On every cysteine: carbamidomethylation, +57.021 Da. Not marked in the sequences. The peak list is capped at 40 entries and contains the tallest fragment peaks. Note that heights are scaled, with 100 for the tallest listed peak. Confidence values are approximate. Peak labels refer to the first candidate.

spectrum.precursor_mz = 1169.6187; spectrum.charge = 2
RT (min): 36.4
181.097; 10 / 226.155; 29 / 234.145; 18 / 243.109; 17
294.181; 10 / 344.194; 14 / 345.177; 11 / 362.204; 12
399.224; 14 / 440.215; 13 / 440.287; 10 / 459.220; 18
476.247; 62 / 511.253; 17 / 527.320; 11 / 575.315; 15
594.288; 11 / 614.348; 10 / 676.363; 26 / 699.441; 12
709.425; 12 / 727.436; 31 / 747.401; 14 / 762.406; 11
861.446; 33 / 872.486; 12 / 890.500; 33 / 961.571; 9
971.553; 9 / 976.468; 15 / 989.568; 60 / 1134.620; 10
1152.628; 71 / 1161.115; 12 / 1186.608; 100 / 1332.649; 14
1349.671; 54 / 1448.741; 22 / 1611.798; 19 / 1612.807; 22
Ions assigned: 1186.608: y11, 1152.628: b10, 476.247: y4, 989.568: b9, 1349.671: y12, 861.446: y8, 890.500: b8, 727.436: b7, 226.155: b2, 676.363: y6, 1612.807: y14 iso1, 1448.741: y13, 1611.798: y14, 234.145: y2, 459.220: y4-NH3, 243.109: int NQ, 511.253: int PLDNA, 976.468: y9, 575.315: y5, 344.194: y3-H2O, 747.401: y7, 399.224: int PTLS, 1332.649: y12-NH3, 440.215: int PLDN, 1161.115: precursor-NH3^2+, 872.486: b8-H2O, 362.204: y3, 709.425: b7-H2O, 699.441: a7, 527.320: b5, 345.177: y3-NH3, 440.287: b4, 1134.620: b10-H2O, 614.348: b6, 971.553: b9-H2O, 961.571: a9
Proposed sequence: KPTLSSLYVYPLDNATVNQSK
Estimated probability: 99%
Molecular formula: C105H168N26O34
Theoretical neutral mass: 2337.2216 Da
Error: +0.5 ppm
Cleavages seen: 16 of 20
Measured neutral mass: 2337.223 Da

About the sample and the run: Species sampled: Flavobacterium johnsoniae UW101. Recorded for this sample: strain: UW101; extract: SDS-PAGE gel bands, trypsin digest. Digestion protease: trypsin. What were the spectra measured on? Orbitrap Fusion Lumos.